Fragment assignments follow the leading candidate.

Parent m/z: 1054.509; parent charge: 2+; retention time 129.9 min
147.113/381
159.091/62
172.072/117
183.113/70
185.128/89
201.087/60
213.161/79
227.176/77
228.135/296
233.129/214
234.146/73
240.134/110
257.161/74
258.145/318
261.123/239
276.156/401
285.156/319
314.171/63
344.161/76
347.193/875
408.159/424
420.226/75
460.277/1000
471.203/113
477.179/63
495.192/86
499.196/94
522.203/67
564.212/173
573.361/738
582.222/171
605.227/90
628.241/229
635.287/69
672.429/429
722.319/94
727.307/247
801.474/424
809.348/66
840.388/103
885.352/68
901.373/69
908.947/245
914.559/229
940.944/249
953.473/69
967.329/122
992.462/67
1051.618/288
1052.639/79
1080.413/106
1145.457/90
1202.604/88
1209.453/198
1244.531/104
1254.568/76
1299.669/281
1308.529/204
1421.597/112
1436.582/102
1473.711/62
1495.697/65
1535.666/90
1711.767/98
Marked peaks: 147.113 [y1], 276.156 [y2], 347.193 [y3], 460.277 [y4], 573.361 [y5], 672.429 [y6], 801.474 [y7], 914.559 [y8], 1051.618 [y9], 1202.604 [y10], 1299.669 [y11], 940.944 [y16^2], 228.135 [b2], 635.287 [b5], 722.319 [b6], 809.348 [b7], 1436.582 [b12], 1535.666 [b13], 258.145 [y2-18], 908.947 [y16-64^2], 185.128 [int LA], 201.087 [int AE], 213.161 [int VI], 227.176 [int IL], 233.129 [int PY-28], 261.123 [int PY], 314.171 [int LAE], 408.159 [int PYM[Oxidation]], 495.192 [int PYM[Oxidation]S], 499.196 [int PC[Trioxidation]HI], 522.203 [int NPYM[Oxidation]], 582.222 [int PYM[Oxidation]SS], 628.241 [int PC[Trioxidation]HIE], 727.307 [int PC[Trioxidation]HIEV]
What it could be:
1. INPYM[Oxidation]SSPC[Trioxidation]HIEVILAEK | 85%
Formula: C91H146N22O31S2
Calculated monoisotopic mass: 2106.9966 Da
Matched intensity: 74%
Backbone bonds with an ion: 14 of 17
Protein's organism: Caenorhabditis elegans
Order not shown by the fragments: I1-N2, P3-M5

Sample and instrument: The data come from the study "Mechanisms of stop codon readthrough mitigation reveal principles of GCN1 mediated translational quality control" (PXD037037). The study covers Caenorhabditis elegans and Homo sapiens. Worm lysates were used for GFP-Trap or UV-crosslinked biotinylated-probe mRNA pull-down. Bound proteins were digested on-bead with the iST kit (trypsin) and measured label-free on a Q Exactive HF. Proteins were proteolysed with trypsin. For these measurements the instrument was Q Exactive HF and fragmentation was done by HCD.